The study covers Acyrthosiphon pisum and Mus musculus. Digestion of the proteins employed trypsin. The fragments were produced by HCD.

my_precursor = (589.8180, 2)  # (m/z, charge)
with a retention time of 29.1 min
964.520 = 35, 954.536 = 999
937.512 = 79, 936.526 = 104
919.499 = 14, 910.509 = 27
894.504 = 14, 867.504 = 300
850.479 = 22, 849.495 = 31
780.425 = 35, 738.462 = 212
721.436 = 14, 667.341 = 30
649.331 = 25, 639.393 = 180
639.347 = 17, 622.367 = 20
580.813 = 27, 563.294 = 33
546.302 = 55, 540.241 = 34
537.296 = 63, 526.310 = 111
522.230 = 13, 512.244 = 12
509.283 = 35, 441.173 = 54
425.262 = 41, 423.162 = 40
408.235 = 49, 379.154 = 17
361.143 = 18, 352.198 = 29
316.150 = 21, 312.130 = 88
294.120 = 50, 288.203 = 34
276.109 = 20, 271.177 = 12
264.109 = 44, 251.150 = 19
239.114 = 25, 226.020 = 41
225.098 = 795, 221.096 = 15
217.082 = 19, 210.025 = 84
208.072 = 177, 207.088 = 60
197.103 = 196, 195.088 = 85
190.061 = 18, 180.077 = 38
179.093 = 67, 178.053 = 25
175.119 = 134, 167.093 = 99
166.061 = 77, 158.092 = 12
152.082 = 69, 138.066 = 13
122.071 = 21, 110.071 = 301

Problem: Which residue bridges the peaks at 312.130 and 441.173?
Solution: It works out to 129.043, which fits glutamate (E) (residue mass 129.043).

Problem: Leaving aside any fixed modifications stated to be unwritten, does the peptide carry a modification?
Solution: No modifications to list.

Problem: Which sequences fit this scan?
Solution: SHSEVITHLR, 99%

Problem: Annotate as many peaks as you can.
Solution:
mz,ion
175.119,y1
288.203,y2
425.262,y3
526.310,y4
639.393,y5
738.462,y6
867.504,y7
954.536,y8
546.302,y9^2+
225.098,b2
312.130,b3
441.173,b4
540.241,b5
158.092,y1-NH3
271.177,y2-NH3
408.235,y3-NH3
509.283,y4-NH3
622.367,y5-NH3
721.436,y6-NH3
849.495,y7-H2O
850.479,y7-NH3
936.526,y8-H2O
937.512,y8-NH3
537.296,y9-H2O^2+
207.088,b2-H2O
294.120,b3-H2O
423.162,b4-H2O
522.230,b5-H2O
197.103,a2
512.244,a5
580.813,p-H2O^2+
217.082,int(SE)
239.114,int(TH)
251.150,int(HL)
316.150,int(SEV)
352.198,int(ITH)
110.071,immonium H

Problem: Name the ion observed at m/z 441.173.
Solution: The ion observed at m/z 441.173 is b4. It represents the first 4 residues (SHSE), charge 1+.

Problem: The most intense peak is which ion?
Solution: mz=954.536; ion=y8; description=the last 8 residues (SEVITHLR), charge 1+